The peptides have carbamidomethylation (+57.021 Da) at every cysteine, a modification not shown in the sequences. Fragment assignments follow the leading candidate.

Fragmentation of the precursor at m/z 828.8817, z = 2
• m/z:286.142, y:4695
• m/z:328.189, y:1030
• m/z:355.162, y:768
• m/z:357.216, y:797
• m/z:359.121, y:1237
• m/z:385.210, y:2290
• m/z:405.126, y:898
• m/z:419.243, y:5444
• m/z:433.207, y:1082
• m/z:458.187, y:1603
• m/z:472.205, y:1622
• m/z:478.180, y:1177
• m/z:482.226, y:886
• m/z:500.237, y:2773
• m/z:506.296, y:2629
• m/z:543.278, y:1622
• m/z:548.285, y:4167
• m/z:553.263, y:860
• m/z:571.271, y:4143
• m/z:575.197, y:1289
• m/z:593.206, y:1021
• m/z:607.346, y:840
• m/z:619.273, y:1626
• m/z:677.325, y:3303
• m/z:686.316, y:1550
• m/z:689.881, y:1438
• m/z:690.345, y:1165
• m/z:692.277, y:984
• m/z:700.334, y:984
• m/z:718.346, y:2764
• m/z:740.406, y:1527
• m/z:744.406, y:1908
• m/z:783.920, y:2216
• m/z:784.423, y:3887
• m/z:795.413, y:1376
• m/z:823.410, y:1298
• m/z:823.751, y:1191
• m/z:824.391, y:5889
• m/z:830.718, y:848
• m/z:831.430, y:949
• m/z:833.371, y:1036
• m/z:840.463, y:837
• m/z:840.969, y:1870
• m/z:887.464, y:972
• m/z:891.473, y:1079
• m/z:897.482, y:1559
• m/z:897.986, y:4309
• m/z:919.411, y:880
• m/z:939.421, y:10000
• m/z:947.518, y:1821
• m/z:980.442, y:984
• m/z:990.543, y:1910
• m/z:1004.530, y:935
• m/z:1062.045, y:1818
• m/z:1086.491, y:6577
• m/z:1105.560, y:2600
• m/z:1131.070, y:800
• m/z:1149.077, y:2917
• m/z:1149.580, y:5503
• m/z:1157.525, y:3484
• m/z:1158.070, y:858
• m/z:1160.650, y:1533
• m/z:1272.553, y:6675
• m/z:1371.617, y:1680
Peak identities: 419.243: y3, 548.285: y4, 677.325: y5, 824.391: y6, 939.421: y7, 1086.491: y8, 1157.525: y9, 1272.553: y10, 1371.617: y11, 686.316: y11++, 286.142: b3, 385.210: b4, 500.237: b5, 571.271: b6, 718.346: b7, 833.371: b8, 980.442: b9, 482.226: b5-H2O, 553.263: b6-H2O, 700.334: b7-H2O, 357.216: a4, 543.278: a6, 690.345: a7, 328.189: internal DIV, 433.207: internal VDAF
Peptide call: GDIVDAFDFEEPFR 99%
Modifications: none
Calculated mass: 1655.7468 Da
Precursor mass error: +1.3 ppm
Backbone bonds with an ion: 9 of 13
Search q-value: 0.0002
Observed mass: 1655.749 Da
Cleavage: one end was not made by the enzyme

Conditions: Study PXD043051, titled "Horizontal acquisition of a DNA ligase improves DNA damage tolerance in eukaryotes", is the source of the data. Sample origin: Adineta vaga. Conditions of this sample: material: whole animal soluble protein extract. Proteolytic enzyme: trypsin. Note that the instrument was timsTOF Pro.